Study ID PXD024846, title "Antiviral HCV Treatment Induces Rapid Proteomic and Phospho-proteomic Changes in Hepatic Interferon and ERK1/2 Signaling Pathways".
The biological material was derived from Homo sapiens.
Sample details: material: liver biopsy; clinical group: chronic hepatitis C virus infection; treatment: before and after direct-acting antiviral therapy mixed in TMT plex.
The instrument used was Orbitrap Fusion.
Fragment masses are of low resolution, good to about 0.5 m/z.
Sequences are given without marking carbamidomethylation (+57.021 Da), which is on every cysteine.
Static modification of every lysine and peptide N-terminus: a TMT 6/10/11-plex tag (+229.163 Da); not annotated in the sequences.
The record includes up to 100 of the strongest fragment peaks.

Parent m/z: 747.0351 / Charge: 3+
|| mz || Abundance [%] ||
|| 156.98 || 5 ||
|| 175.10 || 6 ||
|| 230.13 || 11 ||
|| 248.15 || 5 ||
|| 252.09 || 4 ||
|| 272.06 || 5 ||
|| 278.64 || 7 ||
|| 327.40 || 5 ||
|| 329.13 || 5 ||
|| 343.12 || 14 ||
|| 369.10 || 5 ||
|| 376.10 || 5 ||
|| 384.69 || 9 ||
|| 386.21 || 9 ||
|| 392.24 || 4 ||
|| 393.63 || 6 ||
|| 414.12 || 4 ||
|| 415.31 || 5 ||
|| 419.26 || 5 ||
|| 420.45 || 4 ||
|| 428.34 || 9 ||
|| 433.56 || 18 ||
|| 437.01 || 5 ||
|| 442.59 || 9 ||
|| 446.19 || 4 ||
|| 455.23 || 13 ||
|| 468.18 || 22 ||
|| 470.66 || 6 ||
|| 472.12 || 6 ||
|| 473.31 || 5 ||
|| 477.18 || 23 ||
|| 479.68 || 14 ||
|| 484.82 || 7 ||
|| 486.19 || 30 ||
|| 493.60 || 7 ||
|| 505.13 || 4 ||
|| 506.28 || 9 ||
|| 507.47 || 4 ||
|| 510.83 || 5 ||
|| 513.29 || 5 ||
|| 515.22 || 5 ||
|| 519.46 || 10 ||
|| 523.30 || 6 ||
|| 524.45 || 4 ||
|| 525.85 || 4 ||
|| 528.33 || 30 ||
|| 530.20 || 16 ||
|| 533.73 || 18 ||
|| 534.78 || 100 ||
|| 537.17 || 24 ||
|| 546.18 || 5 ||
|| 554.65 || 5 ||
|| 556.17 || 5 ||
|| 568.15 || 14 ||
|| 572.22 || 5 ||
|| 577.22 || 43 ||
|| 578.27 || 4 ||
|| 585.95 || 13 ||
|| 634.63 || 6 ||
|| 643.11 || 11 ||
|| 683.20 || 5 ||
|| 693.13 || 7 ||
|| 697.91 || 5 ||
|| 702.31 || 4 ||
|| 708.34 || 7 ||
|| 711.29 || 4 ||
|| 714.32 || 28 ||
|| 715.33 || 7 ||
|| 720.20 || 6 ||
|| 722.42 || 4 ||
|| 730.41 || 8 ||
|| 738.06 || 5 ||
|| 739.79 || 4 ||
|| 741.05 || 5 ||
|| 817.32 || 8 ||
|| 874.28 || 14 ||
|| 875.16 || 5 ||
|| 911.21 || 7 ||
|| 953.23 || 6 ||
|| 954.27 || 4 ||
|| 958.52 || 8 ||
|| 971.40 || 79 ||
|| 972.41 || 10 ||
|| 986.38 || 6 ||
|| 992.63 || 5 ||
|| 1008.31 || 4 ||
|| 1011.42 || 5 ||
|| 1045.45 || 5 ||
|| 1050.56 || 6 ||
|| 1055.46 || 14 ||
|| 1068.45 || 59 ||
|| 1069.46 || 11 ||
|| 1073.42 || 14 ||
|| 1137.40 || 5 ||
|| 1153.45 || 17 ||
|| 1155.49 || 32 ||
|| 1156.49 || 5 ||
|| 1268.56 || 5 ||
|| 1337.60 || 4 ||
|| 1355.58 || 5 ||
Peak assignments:
175.10 y1
272.06 y2-NH3
278.64 b3-H3PO4++
343.12 b4-H3PO4++
369.10 y3-NH3
386.21 b1 or y3
393.63 b5-H3PO4++
442.59 b5++
455.23 y4-H2O
477.18 y10-H2O++ or b6-H2O++
486.19 y10++ or b6++
530.20 y5
534.78 y11++
537.17 b8-H3PO4++
556.17 b3-H3PO4
577.22 b8-H2O++
585.95 b9-H3PO4++
714.32 precursor-H3PO4+++
730.41 y7
817.32 y8
874.28 y9
875.16 y9 isotope
971.40 y10 or b6
986.38 b7-H3PO4
1068.45 y11
1069.46 y11 isotope
1073.42 b8-H3PO4
1153.45 b8-H2O
1155.49 y12
1156.49 y12 isotope
1355.58 y14
Call: RTS(ph)ETSISPPGSSIGSPNR, fair, 80%; alternatively RT(ph)SETSISPPGSSIGSPNR, speculative, 15%
Localization is not certain.
Precursor neutral mass: 2238.083 Da